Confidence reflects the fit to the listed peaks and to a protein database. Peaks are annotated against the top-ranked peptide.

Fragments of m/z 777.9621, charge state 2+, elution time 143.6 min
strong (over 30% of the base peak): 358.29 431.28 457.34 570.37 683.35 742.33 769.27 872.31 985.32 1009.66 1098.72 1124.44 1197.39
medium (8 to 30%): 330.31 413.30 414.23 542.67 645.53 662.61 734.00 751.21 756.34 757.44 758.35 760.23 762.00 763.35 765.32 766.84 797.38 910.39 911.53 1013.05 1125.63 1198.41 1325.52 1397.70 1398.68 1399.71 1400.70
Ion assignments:
mz,ion
330.31,a1
358.29,b1
431.28,y4
457.34,b2
570.37,b3
683.35,b4
769.27,parent-H2O^2
797.38,b5
872.31,y8
910.39,b6
911.53,b6 iso1
985.32,y9
1009.66,b7
1098.72,y10
1124.44,b8
1125.63,b8 iso1
1197.39,y11
1198.41,y11 iso1
Call: [TMT6plex]-QVIINLVDQAGR, 99%
Mods: a TMT 6/10/11-plex tag on the N-terminus
Calculated mass: 1553.9092 Da
Error: +0.3 ppm
Bonds covered: 8 of 11
From protein: Phosphatidylinositide phosphatase SAC2 (INPP5F, Q9Y2H2)
Organism: Homo sapiens

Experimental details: The sample was prepared from Homo sapiens. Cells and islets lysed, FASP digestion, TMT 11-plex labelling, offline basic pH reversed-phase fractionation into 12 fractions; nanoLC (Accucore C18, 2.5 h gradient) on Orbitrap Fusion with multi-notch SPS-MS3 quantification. Recorded for this sample: run type: fraction series; material: hiPSC-derived pancreatic endocrine cells and adult pancreatic islets (mixed in TMT pool); extract: basic pH reversed-phase peptide fraction. Cleaved with trypsin. MS2 spectra: CID, acquired on Orbitrap Fusion. Fragment masses are of low resolution, good to about 0.5 m/z.